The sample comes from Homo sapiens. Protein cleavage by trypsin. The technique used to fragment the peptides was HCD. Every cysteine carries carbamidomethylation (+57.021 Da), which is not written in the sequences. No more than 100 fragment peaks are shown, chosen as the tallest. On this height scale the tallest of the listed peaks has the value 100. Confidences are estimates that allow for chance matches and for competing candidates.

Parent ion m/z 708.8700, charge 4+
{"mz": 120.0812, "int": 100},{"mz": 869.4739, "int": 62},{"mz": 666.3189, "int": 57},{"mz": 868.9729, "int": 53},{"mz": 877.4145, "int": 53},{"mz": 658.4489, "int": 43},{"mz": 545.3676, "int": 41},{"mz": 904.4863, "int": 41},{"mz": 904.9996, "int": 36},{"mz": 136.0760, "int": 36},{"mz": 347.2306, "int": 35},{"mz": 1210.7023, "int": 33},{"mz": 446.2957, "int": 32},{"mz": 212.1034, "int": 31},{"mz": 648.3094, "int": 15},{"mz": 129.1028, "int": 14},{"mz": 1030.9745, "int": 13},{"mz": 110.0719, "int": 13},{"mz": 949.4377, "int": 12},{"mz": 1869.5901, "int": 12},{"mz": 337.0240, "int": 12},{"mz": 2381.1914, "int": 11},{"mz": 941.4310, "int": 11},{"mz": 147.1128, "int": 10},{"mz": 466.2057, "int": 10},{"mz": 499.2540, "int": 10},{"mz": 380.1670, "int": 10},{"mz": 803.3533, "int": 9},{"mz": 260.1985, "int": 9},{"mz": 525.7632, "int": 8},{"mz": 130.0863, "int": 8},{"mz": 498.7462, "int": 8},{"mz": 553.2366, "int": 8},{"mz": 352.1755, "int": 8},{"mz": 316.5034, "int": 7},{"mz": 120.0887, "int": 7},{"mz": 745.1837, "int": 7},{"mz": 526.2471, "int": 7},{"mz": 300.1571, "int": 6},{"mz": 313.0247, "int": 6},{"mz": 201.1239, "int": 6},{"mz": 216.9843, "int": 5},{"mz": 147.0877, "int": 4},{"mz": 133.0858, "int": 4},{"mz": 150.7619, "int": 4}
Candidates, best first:
* AQEHSLPNFAGGQHFFEYLLVVSLK isolated at M+1: high, 90%
PTMs: none
Molecular formula: C133H195N33O36
Share of listed intensity explained: 80%
Backbone bonds with an ion: 15 of 24
Protein: DENN domain-containing protein 2D (DENND2D, Q9H6A0)
Protein positions: 39-63
Protein's organism: Homo sapiens
Observed mass: 2831.451 Da (M+1 peak)
Peak identities: imm. H = 110.0719 | imm. F = 120.0812 | y1-H2O = 129.1028 | y1-NH3 = 130.0863 | imm. Y = 136.0760 | y1 = 147.1128 | SL internal = 201.1239 | PN internal = 212.1034 | y2 = 260.1985 | y3 = 347.2306 | GGQH internal = 380.1670 | y4 = 446.2957 | b4 = 466.2057 | y5 = 545.3676 | b5 = 553.2366 | b6-H2O = 648.3094 | y6 = 658.4489 | b6 = 666.3189 | y15(2+) = 868.9729 | y15(2+) 13C = 869.4739 | b8 = 877.4145 | y16(2+) = 904.4863 | b17(2+) = 949.4377 | b18(2+) = 1030.9745 | y10 = 1210.7023